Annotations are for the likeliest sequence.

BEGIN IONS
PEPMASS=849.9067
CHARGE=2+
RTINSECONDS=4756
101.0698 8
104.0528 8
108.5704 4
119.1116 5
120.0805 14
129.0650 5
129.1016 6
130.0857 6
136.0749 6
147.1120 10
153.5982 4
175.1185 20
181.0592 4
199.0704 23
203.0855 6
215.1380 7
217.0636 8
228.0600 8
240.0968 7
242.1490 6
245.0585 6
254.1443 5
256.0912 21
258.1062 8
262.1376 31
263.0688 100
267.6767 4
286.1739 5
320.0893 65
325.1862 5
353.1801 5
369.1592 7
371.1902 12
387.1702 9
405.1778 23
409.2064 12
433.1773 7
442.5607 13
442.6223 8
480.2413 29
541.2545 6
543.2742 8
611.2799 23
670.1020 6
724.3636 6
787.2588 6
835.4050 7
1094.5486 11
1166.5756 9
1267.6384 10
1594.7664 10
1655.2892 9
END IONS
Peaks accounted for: 147.1120 is y1 +K | 262.1376 is y2 +D | 409.2064 is y3 +F | 480.2413 is y4 +A | 611.2799 is y5 +M | 724.3636 is y6 +I | 1094.5486 is y9 +LEQ | 263.0688 is b2 +M[Oxidation]D | 320.0893 is b3 +G | 433.1773 is b4 +I | 129.1016 is y1-H2O | 130.0857 is y1-NH3 | 835.4050 is y7-NH3 | 199.0704 is b2-CH4SO | 245.0585 is b2-H2O | 256.0912 is b3-CH4SO | 541.2545 is b6-CH4SO | 405.1778 is a4 | 203.0855 is MA internal | 215.1380 is IT internal | 240.0968 is EQ-H2O internal | 242.1490 is QI internal | 258.1062 is EQ internal | 286.1739 is ITA internal | 353.1801 is LEQ-H2O internal | 371.1902 is LEQ internal | 101.0698 is immonium Q | 104.0528 is immonium M | 120.0805 is immonium F
Sequence: M[Oxidation]DGITALEQIMAFDK, confident, 99%
Modified residues: oxidation on M1 | Elemental formula: C73H119N17O25S2 | Theoretical neutral mass: 1697.8004 Da | Precursor mass error: -0.9 ppm | Bond coverage: 10 of 14 | Observed mass: 1697.799 Da

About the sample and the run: Conditions of this sample: material: cell pellet. Protease used: trypsin. Spectra were acquired on Q Exactive.